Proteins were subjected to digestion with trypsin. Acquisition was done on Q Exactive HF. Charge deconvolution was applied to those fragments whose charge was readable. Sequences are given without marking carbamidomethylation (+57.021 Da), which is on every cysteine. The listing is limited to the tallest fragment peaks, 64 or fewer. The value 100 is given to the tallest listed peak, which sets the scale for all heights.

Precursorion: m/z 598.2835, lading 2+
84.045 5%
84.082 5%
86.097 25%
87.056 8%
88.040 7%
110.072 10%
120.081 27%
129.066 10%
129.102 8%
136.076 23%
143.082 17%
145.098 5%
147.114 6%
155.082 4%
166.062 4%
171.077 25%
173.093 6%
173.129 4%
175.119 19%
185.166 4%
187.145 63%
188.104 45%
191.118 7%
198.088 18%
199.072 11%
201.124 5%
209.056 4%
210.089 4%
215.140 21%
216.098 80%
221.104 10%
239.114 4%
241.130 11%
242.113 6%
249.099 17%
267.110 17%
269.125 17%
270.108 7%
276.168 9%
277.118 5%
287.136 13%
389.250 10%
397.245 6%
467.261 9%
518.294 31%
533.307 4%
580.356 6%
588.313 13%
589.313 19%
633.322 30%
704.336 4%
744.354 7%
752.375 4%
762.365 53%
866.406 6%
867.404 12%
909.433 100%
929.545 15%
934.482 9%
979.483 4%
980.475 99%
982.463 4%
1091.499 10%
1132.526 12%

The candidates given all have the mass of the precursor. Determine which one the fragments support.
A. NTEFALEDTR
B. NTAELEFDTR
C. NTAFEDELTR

C, that is, NTAFEDELTR. b and y ions matched: 5 for A, 6 for B and 10 for C.

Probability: 99%
Assigned peaks: 84.045: E-H2O immonium | 86.097: L/I immonium | 87.056: a(1) | 88.040: D immonium | 120.081: F immonium | 145.098: int. TA-CO | 155.082: int. TA-H2O | 173.093: int. TA | 175.119: y(1) | 187.145: int. LT-CO | 188.104: a(2) | 198.088: b(2)-H2O | 199.072: b(2)-NH3 | 215.140: int. LT | 216.098: b(2) | 269.125: b(3)-H2O | 270.108: b(3)-NH3 | 276.168: y(2) | 277.118: int. FE | 287.136: b(3) | 389.250: y(3) | 518.294: y(4) | 633.322: y(5) | 744.354: y(6)-H2O | 762.365: y(6) | 909.433: y(7) | 980.475: y(8)